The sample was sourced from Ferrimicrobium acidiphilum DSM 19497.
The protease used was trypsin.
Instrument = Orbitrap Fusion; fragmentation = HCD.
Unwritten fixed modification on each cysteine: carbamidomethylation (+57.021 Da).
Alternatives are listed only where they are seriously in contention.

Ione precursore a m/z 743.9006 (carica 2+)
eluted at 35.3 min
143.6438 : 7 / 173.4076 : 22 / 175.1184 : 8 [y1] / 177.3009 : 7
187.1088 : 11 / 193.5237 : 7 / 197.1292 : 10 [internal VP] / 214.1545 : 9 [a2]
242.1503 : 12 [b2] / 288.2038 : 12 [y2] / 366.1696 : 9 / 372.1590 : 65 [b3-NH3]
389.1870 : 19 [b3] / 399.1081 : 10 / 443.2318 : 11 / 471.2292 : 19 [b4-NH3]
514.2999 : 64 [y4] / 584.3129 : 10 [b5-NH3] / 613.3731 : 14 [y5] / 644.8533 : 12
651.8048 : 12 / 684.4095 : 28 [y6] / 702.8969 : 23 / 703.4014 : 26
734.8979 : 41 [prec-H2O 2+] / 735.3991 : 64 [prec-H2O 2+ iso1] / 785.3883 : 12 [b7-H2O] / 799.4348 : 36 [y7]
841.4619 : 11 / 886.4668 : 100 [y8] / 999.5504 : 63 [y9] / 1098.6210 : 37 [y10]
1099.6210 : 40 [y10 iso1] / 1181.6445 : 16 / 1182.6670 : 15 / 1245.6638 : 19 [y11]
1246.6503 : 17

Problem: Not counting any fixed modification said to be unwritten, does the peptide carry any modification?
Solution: Yes. To be listed: oxidation on M3.

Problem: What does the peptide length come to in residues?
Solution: It contains 13 residues.

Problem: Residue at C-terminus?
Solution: R = arginine.

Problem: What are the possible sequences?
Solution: QLM[+15.9949]VLSDAVPELR [0.99]

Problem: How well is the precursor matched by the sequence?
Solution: Calculated m/z: 743.9003; error: +0.4 ppm.

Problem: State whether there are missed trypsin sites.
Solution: None were missed.

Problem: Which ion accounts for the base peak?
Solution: m/z 886.4668, ion y8, the last 8 residues (SDAVPELR), charge 1+.